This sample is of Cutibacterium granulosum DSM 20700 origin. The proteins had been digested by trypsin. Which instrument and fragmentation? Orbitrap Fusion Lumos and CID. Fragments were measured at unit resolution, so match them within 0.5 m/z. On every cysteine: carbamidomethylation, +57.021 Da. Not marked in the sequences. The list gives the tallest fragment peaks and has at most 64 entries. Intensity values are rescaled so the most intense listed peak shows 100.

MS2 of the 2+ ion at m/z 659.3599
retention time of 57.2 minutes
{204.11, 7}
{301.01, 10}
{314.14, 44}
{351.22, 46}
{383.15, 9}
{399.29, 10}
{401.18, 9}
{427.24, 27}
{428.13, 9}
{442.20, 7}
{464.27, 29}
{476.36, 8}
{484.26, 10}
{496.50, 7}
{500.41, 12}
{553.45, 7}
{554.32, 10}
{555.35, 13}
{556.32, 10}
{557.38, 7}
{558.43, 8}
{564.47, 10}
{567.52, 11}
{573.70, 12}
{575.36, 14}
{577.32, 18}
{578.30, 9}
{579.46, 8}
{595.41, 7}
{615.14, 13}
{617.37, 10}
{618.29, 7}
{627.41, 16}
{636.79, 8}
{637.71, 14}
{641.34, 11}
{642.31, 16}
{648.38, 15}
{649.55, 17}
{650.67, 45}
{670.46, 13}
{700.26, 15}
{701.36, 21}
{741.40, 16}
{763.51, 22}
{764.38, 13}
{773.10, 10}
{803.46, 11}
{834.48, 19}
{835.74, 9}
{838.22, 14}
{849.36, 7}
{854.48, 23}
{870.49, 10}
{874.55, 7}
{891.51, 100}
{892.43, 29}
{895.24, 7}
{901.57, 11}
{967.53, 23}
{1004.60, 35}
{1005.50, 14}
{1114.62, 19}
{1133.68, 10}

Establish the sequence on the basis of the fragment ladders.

Taking the precursor at m/z 659.3599 with its charge of 2+, we get a neutral mass of 1316.705 Da.

y ladder as read from the C-terminus, with water plus a proton (19.018) as the base:
y2 204.11: +185.09 = a gap that may be A + N, or G + K/Q (this step gives no order)
y3 351.22: +147.11 = tentatively F, or M(+15.99)
y4 464.27: +113.05 = L/I
y5 577.32: +113.05 = L/I
y6 648.38: +71.06 = A
y7 763.51: +115.13 = D
y8 834.48: +70.97 = A
y9 891.51: +57.03 = G
y10 1004.60: +113.09 = L/I
y11 1133.68: +129.08 = E
Subtracting the last y ion from MH+: 184.03 = a gap that may be A + L/I, or P + S (this step gives no order)

b series (read from the N-terminus; start 1.007, a proton):
b 314.14: +313.13 = a gap that this step does not resolve
b 427.24: +113.10 = L/I
b 484.26: +57.02 = G
b 555.35: +71.09 = A
b 670.46: +115.11 = D
b 741.40: +70.94 = A
b 854.48: +113.08 = L/I
b 967.53: +113.05 = L/I
b 1114.62: +147.09 = tentatively F, or M(+15.99)
From the last b ion to the whole peptide (MH+ - H2O): 185.08 = a gap that may be A + N, or G + K/Q (this step gives no order)

Reading, N- to C-terminus: {184.03}ELGADALL{147.09}{185.09} (unresolved stretches are given as masses). Read L as L or I.

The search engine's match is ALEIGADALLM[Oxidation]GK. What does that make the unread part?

- AL: calculated 184.121, observed 184.03
- M[Oxidation]: calculated 147.035, observed 147.09
- GK: calculated 185.116, observed 185.09
Peptide mass: 1316.701 Da (calculated).

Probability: 0.99
Fragment assignments:
891.51 → y(9)
351.22 → y(3)
650.67 → p-H2O^2
314.14 → b(3)
1004.60 → y(10)
892.43 → y(9) 13C
464.27 → y(4)
427.24 → b(4)
854.48 → b(9)
967.53 → b(10)
763.51 → y(7)
1114.62 → b(11)
834.48 → y(8)
577.32 → y(5)
741.40 → b(8)
648.38 → y(6)
1005.50 → y(10) 13C
670.46 → b(7)
555.35 → b(6)
764.38 → y(7) 13C
567.52 → y(11)^2
484.26 → b(5)
399.29 → a(4)
1133.68 → y(11)
428.13 → b(4) 13C
204.11 → y(2)
874.55 → y(9)-NH3